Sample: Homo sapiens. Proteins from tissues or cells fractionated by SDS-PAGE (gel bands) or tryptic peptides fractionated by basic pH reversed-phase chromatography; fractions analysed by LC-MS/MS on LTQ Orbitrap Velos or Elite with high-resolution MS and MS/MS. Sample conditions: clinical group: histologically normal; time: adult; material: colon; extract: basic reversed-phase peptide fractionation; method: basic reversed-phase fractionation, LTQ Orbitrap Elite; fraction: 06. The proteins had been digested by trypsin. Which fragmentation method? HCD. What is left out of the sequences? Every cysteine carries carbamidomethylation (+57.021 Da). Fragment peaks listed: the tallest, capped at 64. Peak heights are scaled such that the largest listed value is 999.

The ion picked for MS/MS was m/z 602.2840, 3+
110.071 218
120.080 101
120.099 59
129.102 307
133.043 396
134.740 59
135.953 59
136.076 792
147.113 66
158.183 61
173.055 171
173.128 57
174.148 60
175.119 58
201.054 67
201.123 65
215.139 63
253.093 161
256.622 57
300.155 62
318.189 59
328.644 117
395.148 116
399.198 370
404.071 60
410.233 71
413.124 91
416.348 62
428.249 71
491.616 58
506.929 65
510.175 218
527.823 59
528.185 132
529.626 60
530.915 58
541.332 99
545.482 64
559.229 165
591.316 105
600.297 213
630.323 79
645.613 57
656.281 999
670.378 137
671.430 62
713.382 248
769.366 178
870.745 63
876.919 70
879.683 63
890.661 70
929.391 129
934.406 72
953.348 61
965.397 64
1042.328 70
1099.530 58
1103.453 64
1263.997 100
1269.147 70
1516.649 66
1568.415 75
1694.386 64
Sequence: (+43.01)-ELKGELYCLPCHDK
How sure: 99%
PTMs: carbamylation on the N-terminus
Elemental formula: C77H121N21O25S2
Monoisotopic mass: 1803.8284 Da
Mass error: +1.0 ppm
Neutral mass: 1803.830 Da
Stretches of unproven order: L2-E5, H12-D13
Assignments:
* 110.071 = imm(H)
* 129.102 = y1-H2O
* 133.043 = imm(C(cam))
* 136.076 = imm(Y)
* 147.113 = y1
* 173.055 = b1
* 253.093 = internal HD
* 300.155 = internal GEL
* 328.644 = y5^2
* 395.148 = internal PCH
* 399.198 = y3
* 413.124 = internal CHD
* 428.249 = internal LKGE
* 510.175 = internal PCHD
* 559.229 = y4
* 600.297 = b5
* 656.281 = y5
* 713.382 = b6
* 769.366 = y6
* 929.391 = y7